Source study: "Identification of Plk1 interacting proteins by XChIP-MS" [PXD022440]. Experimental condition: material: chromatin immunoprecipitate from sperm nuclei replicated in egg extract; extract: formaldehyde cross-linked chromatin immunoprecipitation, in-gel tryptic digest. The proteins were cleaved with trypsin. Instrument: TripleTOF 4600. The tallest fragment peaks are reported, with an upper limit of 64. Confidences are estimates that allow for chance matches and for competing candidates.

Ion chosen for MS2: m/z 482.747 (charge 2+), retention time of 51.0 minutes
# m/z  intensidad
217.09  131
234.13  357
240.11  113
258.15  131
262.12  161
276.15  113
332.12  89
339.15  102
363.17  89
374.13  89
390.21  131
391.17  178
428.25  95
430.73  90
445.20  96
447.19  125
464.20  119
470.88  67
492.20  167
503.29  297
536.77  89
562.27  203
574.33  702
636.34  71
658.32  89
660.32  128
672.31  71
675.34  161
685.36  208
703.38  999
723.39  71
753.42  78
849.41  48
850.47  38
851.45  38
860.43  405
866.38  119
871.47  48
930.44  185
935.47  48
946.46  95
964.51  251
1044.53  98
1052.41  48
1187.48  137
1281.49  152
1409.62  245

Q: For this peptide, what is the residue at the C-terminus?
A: R = arginine.

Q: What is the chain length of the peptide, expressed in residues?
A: Number of residues: 8.

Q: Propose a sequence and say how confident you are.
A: NFEALNTR (confident, 98%)

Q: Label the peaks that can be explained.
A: 390.21: y3, 503.29: y4, 574.33: y5, 703.38: y6, 262.12: b2, 391.17: b3, 685.36: y6-H2O, 374.13: b3-NH3, 672.31: b6-NH3, 234.13: a2, 363.17: a3

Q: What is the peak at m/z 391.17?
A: Identity of m/z 391.17: b3 - the first 3 residues (NFE), charge 1+.

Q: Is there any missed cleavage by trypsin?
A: It has none.

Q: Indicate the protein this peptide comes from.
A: Chromodomain helicase DNA binding protein 4 L homeolog isoform X1 (chd4.L, A0A8J0T5U5), residues 984 to 991 (other genes whose proteins hold it: 1).